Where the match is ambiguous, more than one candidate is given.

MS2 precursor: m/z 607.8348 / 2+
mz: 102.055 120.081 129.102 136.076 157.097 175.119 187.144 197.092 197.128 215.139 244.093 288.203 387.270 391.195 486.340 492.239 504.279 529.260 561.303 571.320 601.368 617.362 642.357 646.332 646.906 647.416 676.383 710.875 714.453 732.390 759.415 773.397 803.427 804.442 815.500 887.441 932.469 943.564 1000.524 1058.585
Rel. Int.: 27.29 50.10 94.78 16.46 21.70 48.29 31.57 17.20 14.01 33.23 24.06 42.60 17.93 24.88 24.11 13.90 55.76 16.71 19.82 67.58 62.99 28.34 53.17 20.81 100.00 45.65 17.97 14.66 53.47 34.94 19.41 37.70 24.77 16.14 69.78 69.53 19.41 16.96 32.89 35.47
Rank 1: ITINMAPADLR (secure, 99%)
Formula: C52H91N15O16S; Calculated mass: 1213.6489 Da; Explained intensity: 30%; Backbone bonds with an ion: 7 of 10; Protein's organism: Cellulophaga lytica; Measured neutral mass: 1213.655 Da; Residues the ladder does not order: I1-T2, P7-D9
Labelled peaks:
887.441 y8
571.320 y5
642.357 y6
175.119 y1
288.203 y2
773.397 y7
215.139 b2
1000.524 y9
187.144 a2
197.128 b2-H2O

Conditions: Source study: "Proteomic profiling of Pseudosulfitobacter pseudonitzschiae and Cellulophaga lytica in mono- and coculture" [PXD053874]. Organisms in this study: Cellulophaga lytica and Pseudosulfitobacter pseudonitzschiae. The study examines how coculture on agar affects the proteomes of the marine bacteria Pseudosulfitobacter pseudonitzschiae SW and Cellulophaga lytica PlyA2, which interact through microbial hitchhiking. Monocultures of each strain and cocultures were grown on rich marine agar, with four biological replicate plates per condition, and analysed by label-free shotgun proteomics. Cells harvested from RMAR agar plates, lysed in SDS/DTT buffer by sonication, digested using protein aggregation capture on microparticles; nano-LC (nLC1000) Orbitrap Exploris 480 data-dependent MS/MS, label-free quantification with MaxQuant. Experimental condition: material: cells from agar colonies; medium: RMAR agar (1.2% agar). Proteolytic enzyme: trypsin. Note that the data were acquired on Orbitrap Exploris 480 with HCD fragmentation.